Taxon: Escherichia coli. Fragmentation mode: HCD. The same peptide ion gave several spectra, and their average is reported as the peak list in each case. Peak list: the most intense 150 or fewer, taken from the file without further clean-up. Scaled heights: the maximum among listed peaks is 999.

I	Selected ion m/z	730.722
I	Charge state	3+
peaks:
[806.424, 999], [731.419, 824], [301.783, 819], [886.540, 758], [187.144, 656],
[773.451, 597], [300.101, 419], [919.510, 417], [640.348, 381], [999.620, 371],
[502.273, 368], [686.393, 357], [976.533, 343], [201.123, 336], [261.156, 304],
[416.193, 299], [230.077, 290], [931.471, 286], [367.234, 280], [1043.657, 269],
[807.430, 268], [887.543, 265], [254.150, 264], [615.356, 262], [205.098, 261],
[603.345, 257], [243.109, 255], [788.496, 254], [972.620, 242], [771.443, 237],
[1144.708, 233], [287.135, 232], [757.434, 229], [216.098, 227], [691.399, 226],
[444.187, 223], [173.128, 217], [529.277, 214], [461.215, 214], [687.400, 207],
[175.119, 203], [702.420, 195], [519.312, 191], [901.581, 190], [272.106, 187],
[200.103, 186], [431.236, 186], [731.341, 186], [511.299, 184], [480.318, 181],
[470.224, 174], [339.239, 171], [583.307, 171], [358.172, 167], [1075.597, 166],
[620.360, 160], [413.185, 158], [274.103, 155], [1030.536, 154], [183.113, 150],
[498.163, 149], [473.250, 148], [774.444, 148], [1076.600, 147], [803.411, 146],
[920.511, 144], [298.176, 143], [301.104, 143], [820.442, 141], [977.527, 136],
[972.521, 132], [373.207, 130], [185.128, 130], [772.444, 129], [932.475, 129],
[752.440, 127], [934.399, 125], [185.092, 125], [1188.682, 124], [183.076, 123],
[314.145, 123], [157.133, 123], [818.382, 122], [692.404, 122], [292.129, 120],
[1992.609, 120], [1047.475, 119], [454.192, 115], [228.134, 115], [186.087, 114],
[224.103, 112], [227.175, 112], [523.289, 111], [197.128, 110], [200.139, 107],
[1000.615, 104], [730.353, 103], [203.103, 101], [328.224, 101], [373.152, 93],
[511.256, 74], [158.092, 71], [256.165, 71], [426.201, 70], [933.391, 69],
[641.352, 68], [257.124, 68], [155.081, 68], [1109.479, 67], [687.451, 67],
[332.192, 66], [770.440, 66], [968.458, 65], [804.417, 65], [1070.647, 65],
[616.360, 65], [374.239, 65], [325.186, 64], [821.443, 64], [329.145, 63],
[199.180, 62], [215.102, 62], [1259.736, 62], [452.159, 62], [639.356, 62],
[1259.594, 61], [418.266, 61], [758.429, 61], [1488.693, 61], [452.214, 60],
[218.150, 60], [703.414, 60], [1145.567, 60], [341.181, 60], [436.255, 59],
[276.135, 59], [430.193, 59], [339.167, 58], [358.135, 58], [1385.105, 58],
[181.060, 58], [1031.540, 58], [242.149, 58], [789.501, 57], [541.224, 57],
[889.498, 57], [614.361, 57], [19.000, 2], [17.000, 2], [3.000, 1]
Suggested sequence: LSEGTLLSLDNQIDATTGTIK
Reliability: strong, 90%
Mods: none; Chemical formula: C93H160N24O36; Calculated mass: 2189.1427 Da; Share of listed intensity explained: 15%; Cleavages seen: 7 of 20; Organism: Escherichia coli; Residues whose order the peaks leave open: L1-S2, E3-Q12, G18-K21
Ion assignments: 806.424 y8, 919.510 y9, 201.123 b2, 807.430 y8 M+1, 691.399 y7, 173.128 a2, 519.312 y5, 470.224 b5-H2O, 583.307 b6-H2O, 620.360 y6, 1030.536 y10-NH3, 183.113 b2-H2O, 920.511 y9 M+1, 692.404 y7 M+1, 418.266 y4, 1031.540 y10-NH3 M+1